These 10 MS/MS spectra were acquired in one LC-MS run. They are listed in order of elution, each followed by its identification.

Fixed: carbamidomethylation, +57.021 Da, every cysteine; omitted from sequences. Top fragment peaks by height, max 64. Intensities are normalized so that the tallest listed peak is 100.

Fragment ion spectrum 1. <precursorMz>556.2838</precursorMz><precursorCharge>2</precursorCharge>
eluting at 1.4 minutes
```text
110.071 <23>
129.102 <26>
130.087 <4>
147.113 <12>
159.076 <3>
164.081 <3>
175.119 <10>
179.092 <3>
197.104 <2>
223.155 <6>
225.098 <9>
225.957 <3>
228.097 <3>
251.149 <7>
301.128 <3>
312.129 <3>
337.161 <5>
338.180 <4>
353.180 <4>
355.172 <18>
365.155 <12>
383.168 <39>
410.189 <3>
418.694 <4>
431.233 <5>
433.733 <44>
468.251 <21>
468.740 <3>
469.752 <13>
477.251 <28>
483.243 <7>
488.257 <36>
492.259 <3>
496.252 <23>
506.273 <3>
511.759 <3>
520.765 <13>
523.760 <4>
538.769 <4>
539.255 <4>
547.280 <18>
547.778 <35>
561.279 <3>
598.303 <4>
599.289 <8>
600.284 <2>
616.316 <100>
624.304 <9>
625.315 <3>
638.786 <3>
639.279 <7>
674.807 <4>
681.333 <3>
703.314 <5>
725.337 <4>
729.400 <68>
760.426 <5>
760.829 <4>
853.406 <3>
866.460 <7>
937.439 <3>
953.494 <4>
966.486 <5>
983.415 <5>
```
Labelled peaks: 175.119: y1, 431.233: y4, 488.257: y5, 616.316: y6, 729.400: y7, 866.460: y8, 433.733: y8^2+, 953.494: y9, 477.251: y9^2+, 520.765: y10^2+, 159.076: b2, 383.168: b4, 496.252: b5, 624.304: b6, 681.333: b7, 599.289: y6-NH3, 468.740: y9-NH3^2+, 511.759: y10-H2O^2+, 228.097: b3-H2O, 365.155: b4-H2O, 355.172: a4, 547.280: prec-H2O^2+, 197.104: internal SH-CO, 223.155: internal HI-CO, 225.098: internal SH, 251.149: internal HI, 312.129: internal SSH, 338.180: internal SHI, 110.071: imm(H)
Candidates, best first:
1. ASSHIQGGAQR 0.99
Cleavages seen: 8 of 10

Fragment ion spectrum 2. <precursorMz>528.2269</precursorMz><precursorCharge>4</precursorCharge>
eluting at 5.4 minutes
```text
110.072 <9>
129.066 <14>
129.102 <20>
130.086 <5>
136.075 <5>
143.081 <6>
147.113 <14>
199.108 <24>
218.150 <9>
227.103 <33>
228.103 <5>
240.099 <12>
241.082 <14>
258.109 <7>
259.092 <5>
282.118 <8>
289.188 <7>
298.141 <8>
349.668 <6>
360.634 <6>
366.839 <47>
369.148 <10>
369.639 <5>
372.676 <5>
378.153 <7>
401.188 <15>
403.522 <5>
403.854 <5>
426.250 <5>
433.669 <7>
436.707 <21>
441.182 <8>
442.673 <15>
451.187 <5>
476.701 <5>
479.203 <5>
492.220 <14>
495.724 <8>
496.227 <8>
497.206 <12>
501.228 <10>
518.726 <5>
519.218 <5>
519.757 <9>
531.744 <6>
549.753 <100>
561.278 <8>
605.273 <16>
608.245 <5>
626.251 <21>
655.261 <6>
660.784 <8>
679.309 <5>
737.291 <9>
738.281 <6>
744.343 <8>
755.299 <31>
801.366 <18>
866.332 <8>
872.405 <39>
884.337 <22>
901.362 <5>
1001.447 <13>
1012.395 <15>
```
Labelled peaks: 147.113: y1, 218.150: y2, 289.188: y3, 426.250: y4, 744.343: y7, 372.676: y7^2+, 801.366: y8, 401.188: y8^2+, 872.405: y9, 436.707: y9^2+, 1001.447: y10, 501.228: y10^2+, 549.753: y11^2+, 366.839: y11^3+, 282.118: b3, 369.148: b4, 497.206: b5, 626.251: b6, 755.299: b7, 378.153: b7^2+, 884.337: b8, 442.673: b8^2+, 1012.395: b9, 655.261: b12^2+, 129.102: y1-H2O, 130.086: y1-NH3, 492.220: y10-H2O^2+, 605.273: y12-NH3^2+, 479.203: b5-H2O, 240.099: b5-H2O^2+, 608.245: b6-H2O, 737.291: b7-H2O, 369.639: b7-NH3^2+, 866.332: b8-H2O, 433.669: b8-H2O^2+, 129.066: internal AG, 143.081: internal AA, 199.108: internal PE-CO, 227.103: internal PE, 241.082: internal EE-H2O, 258.109: internal QE, 259.092: internal EE, 298.141: internal PEA, 110.072: imm(H)
Candidates, best first:
1. GSHSQEEEQPEAGGCTHAAK 0.99
Cleavages seen: 15 of 19

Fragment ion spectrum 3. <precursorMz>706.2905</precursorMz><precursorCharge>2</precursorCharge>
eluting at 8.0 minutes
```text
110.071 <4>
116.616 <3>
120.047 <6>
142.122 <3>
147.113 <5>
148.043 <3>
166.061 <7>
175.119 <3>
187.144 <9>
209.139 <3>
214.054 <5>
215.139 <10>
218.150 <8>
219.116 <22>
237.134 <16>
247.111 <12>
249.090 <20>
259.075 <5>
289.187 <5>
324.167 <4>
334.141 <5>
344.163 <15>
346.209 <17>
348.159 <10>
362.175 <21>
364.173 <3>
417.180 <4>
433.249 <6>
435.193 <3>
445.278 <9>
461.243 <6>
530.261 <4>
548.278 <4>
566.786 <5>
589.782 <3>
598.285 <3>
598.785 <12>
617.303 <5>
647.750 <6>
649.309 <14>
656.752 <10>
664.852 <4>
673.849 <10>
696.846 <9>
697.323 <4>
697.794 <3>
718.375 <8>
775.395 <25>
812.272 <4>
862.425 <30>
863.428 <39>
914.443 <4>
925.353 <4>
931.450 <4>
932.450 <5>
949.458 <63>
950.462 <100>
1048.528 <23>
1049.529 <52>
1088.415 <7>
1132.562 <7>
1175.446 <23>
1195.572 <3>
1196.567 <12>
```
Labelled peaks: 175.119: y1, 812.272: y6, 925.353: y7, 1088.415: y8, 1175.446: y9, 656.752: y10^2+, 237.134: b2, 324.167: b3, 647.750: y10-H2O^2+, 209.139: a2, 110.071: imm(H)
Candidates, best first:
1. VHSYLCDCSDR 0.90
Cleavages seen: 6 of 10
Probable co-eluting peptide: ITM(ox)VSSGGSEVGAAK [z=2] - 147.113: y1, 215.139: b2, 218.150: y2, 289.187: y3, 346.209: y4, 362.175: b3, 445.278: y5, 461.243: b4, 548.278: b5, 718.375: y8, 775.395: y9, 862.425: y10, 949.458: y11, 1048.528: y12, 1195.572: y13

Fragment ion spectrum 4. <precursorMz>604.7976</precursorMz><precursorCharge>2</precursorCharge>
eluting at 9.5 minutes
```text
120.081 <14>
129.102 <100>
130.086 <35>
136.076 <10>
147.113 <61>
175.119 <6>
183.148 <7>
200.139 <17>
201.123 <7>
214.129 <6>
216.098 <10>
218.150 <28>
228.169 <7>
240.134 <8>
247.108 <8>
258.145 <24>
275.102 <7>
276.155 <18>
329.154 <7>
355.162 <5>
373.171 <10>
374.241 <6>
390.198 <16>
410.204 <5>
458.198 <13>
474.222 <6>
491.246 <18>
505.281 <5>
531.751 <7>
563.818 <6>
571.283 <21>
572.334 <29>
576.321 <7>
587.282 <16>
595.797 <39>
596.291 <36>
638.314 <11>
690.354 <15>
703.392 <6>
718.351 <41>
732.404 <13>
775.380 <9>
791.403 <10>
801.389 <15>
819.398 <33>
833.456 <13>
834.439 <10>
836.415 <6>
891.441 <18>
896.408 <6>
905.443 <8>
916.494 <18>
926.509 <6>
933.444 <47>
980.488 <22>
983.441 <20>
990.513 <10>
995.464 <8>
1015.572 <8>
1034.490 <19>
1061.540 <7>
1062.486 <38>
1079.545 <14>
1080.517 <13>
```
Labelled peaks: 147.113: y1, 276.155: y2, 390.198: y3, 491.246: y4, 638.314: y5, 995.464: y8, 214.129: b2, 329.154: b3, 458.198: b4, 571.283: b5, 718.351: b6, 819.398: b7, 410.204: b7^2+, 933.444: b8, 1062.486: b9, 531.751: b9^2+, 129.102: y1-H2O, 130.086: y1-NH3, 258.145: y2-H2O, 373.171: y3-NH3, 474.222: y4-NH3, 801.389: b7-H2O, 690.354: a6, 791.403: a7, 905.443: a8, 1034.490: a9, 595.797: prec-H2O^2+, 596.291: prec-NH3^2+, 216.098: internal TN, 120.081: imm(F)
Candidates, best first:
1. GRDELFTNEK 0.99
Cleavages seen: 8 of 9
Probable co-eluting peptide: KVM(ox)TGVAMGVAK [z=2] - 218.150: y2, 228.169: b2, 374.241: y4, 505.281: y5, 576.321: y6, 732.404: y8, 833.456: y9, 891.441: b9, 980.488: y10, 990.513: b10

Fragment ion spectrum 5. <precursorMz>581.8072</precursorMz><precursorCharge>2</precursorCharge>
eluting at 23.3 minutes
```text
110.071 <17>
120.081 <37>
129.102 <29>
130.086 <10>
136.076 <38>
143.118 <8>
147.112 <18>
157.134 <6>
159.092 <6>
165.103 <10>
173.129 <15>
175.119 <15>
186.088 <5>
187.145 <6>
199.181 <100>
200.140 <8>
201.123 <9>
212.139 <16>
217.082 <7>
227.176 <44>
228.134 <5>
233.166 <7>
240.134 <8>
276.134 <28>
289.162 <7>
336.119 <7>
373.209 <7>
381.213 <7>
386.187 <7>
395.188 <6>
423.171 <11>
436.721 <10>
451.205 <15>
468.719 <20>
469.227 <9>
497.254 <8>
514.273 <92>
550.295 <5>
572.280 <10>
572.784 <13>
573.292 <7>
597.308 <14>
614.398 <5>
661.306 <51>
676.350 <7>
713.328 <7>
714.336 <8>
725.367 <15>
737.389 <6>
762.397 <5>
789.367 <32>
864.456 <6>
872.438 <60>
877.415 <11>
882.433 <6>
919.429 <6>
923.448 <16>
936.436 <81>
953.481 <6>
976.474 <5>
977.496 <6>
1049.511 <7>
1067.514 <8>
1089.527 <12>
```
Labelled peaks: 175.119: y1, 289.162: y2, 514.273: y4, 661.306: y5, 789.367: y6, 395.188: y6^2+, 936.436: y7, 468.719: y7^2+, 1049.511: y8, 227.176: b2, 597.308: y5-CH4SO, 725.367: y6-CH4SO, 872.438: y7-CH4SO, 436.721: y7-CH4SO^2+, 199.181: a2, 573.292: prec-NH3^2+, 276.134: internal FQ, 423.171: internal FQM(ox), 120.081: imm(F)
Candidates, best first:
1. LIFQM(ox)PQNR 0.99
Cleavages seen: 7 of 8

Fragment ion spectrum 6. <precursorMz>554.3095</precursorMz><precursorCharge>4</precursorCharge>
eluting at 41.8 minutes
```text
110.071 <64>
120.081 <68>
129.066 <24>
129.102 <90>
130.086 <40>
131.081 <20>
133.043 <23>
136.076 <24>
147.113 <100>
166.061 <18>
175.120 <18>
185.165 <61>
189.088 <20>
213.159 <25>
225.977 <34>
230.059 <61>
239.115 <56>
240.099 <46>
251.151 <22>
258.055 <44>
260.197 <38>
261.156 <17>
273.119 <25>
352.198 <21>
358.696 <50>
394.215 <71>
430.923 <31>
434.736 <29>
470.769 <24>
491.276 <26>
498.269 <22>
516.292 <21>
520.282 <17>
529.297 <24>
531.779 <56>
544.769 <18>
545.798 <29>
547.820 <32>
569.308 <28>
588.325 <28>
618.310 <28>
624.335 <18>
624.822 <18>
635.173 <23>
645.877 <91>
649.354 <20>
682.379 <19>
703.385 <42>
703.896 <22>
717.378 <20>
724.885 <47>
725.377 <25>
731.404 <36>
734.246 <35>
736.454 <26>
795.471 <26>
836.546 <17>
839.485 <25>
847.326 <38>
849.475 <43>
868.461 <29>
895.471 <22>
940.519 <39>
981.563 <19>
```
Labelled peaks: 147.113: y1, 261.156: y2, 131.081: y2^2+, 839.485: y8, 940.519: y9, 470.769: y9^2+, 239.115: b2, 352.198: b3, 358.696: b6^2+, 394.215: b7^2+, 531.779: b9^2+, 588.325: b10^2+, 129.102: y1-H2O, 130.086: y1-NH3, 110.071: imm(H), 120.081: imm(F)
Candidates, best first:
1. THLIHNAFQLVTSGHLAINK 0.99
Cleavages seen: 10 of 19

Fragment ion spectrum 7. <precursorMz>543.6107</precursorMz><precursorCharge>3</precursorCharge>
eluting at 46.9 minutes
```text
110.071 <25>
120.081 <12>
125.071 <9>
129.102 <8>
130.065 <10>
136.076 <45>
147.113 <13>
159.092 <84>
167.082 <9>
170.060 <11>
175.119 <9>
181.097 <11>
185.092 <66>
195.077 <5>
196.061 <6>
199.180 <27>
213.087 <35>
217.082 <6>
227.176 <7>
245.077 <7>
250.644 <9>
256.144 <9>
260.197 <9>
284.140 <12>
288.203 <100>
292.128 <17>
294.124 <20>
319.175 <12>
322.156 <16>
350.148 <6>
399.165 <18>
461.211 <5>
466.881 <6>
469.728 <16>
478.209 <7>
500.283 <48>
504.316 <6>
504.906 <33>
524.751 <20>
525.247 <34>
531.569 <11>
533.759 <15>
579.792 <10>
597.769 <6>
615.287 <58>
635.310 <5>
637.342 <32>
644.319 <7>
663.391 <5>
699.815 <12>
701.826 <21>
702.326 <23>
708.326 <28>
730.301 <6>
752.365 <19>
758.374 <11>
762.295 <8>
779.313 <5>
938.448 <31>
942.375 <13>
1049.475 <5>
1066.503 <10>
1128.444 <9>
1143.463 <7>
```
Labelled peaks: 147.113: y1, 260.197: y2, 579.792: y9^2+, 644.319: y10^2+, 701.826: y11^2+, 758.374: y12^2+, 227.176: b2, 129.102: y1-H2O, 635.310: y10-H2O^2+, 199.180: a2, 110.071: imm(H), 120.081: imm(F), 702.326: y11^2+ 13C
Candidates, best first:
1. LLDEFENHIEELK 0.90
Cleavages seen: 6 of 12
Probable co-eluting peptide: DPWYQWDHPDLR [z=3] - 175.119: y1, 213.087: b2, 288.203: y2, 399.165: b3, 500.283: y4, 637.342: y5, 752.365: y6, 938.448: y7, 1066.503: y8

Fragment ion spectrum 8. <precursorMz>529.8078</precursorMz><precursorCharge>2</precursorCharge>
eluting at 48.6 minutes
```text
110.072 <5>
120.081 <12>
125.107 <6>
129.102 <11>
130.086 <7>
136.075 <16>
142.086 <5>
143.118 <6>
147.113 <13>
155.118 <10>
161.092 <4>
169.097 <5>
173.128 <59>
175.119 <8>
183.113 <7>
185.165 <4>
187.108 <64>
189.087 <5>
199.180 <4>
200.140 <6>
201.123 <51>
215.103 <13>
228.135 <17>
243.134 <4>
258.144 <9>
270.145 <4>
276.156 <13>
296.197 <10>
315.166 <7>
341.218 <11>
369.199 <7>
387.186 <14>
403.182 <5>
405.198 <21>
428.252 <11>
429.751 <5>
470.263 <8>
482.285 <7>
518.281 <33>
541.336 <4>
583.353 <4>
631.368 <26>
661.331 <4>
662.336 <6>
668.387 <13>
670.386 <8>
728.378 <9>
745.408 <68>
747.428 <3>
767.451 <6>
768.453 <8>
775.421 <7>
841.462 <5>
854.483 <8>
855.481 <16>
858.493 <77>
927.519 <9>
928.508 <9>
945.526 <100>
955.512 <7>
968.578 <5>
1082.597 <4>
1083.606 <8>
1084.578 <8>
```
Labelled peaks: 147.113: y1, 276.156: y2, 405.198: y3, 518.281: y4, 631.368: y5, 745.408: y6, 858.493: y7, 429.751: y7^2+, 945.526: y8, 201.123: b2, 428.252: b4, 541.336: b5, 129.102: y1-H2O, 130.086: y1-NH3, 258.144: y2-H2O, 387.186: y3-H2O, 728.378: y6-NH3, 841.462: y7-NH3, 927.519: y8-H2O, 183.113: b2-H2O, 296.197: b3-H2O, 173.128: a2, 200.140: internal LN-CO, 228.135: internal LN, 243.134: internal LE, 315.166: internal SLN, 341.218: internal LNL, 470.263: internal NLLE
Candidates, best first:
1. LSLNLLEEK 0.99
Cleavages seen: 8 of 8
Probable co-eluting peptide: DVSTVDLSVSVLGHR [z=3] - 175.119: y1, 215.103: b2, 369.199: y3, 403.182: b4, 482.285: y4, 668.387: y6, 767.451: y7, 854.483: y8, 1082.597: y10

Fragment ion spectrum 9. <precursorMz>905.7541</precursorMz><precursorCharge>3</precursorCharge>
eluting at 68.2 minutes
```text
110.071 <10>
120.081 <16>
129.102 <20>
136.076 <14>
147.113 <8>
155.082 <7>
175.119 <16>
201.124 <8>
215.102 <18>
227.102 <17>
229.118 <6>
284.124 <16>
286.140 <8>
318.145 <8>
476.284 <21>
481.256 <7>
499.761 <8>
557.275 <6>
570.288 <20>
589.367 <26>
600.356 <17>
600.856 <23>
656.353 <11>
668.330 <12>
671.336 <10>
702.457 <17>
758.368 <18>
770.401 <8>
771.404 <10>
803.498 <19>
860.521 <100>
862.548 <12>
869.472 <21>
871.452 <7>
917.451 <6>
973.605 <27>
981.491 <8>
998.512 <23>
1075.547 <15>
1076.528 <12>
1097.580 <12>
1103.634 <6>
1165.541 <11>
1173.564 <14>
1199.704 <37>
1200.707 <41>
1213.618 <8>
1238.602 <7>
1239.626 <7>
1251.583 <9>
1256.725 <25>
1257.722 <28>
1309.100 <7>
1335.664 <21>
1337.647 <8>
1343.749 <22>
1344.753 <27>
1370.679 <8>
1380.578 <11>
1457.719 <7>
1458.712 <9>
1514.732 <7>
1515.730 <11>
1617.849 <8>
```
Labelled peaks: 147.113: y1, 570.288: y5, 671.336: y6, 758.368: y7, 1075.547: y10, 1238.602: y11, 1335.664: y12, 668.330: y12^2+, 215.102: b2, 286.140: b3, 1380.578: b12, 129.102: y1-H2O, 110.071: imm(H), 120.081: imm(F), 136.076: imm(Y)
Candidates, best first:
1. VDATCDFSFHSLPYGIFSTPDNPK 0.90
Cleavages seen: 9 of 23

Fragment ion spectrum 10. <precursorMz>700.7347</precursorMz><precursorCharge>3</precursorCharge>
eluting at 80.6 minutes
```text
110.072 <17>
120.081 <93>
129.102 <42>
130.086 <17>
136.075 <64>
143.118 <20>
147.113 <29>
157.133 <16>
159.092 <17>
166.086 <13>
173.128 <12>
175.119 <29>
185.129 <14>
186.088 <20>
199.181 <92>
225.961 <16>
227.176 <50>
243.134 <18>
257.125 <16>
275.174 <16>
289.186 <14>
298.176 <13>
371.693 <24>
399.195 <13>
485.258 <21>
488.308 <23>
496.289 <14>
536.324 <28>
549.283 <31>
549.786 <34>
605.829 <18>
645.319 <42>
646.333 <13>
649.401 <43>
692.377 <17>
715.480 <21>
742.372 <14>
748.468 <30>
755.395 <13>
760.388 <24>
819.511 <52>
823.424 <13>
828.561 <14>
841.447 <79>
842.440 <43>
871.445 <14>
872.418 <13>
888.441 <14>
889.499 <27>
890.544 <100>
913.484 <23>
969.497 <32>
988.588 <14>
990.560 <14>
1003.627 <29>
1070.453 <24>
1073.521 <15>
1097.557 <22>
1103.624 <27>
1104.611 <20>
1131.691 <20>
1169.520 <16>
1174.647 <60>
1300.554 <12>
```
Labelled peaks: 175.119: y1, 536.324: y4, 649.401: y5, 748.468: y6, 819.511: y7, 890.544: y8, 1003.627: y9, 1131.691: y10, 645.319: b7, 742.372: b8, 371.693: b8^2+, 841.447: b9, 969.497: b10, 485.258: b10^2+, 1097.557: b11, 549.283: b11^2+, 605.829: b12^2+, 823.424: b9-H2O, 157.133: internal LA-CO, 185.129: internal LA, 257.125: internal QQ, 120.081: imm(F), 549.786: b11^2+ 13C
Candidates, best first:
1. KGGSISDPVQQLAAVLFITR 0.99
Cleavages seen: 11 of 19

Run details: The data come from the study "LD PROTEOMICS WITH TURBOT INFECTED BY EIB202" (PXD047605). Source species: Scophthalmus maximus. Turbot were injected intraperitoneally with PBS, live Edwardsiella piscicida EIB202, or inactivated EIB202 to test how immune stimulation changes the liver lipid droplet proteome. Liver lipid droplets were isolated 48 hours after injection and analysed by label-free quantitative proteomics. Cleavage enzyme: trypsin. Setup: Q Exactive HF, HCD.